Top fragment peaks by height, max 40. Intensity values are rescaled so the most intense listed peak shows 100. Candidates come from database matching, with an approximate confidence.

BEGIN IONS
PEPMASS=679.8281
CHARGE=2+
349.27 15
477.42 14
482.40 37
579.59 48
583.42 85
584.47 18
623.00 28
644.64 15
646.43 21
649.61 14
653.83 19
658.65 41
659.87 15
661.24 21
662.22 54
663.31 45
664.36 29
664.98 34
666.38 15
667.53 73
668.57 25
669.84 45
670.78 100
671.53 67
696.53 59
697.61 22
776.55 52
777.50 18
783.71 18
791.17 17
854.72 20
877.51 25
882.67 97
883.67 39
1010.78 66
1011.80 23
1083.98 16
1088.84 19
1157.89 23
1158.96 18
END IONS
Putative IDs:
- NSFQWITSYGR (99%)
Calculated monoisotopic mass: 1357.6415 Da
Share of listed intensity explained: 57%
Bond coverage: 7 of 10
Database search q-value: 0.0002
Labelled peaks: 349.27 -> b3, 477.42 -> b4, 482.40 -> y4, 579.59 -> y9^2+, 583.42 -> y5, 584.47 -> y5 iso1, 623.00 -> y10^2+, 646.43 -> b5-NH3, 670.78 -> precursor-H2O^2+, 696.53 -> y6, 697.61 -> y6 iso1, 776.55 -> b6, 777.50 -> b6 iso1, 877.51 -> b7, 882.67 -> y7, 883.67 -> y7 iso1, 1010.78 -> y8, 1011.80 -> y8 iso1, 1157.89 -> y9, 1158.96 -> y9 iso1

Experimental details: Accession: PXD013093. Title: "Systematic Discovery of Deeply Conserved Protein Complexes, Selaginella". Species sampled: Selaginella moellendorffii. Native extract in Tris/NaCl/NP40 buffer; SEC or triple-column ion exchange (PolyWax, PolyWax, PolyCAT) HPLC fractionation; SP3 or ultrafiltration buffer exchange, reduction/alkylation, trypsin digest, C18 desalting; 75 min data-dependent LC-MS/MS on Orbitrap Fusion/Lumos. Sample details: run type: fraction series; material: green tissue; extract: native protein extract, size exclusion chromatography; fraction: SEC fraction 06. Digestion protease: trypsin. Analysis was carried out on Orbitrap Fusion Lumos. The fragment scans are low resolution (about ±0.5 m/z).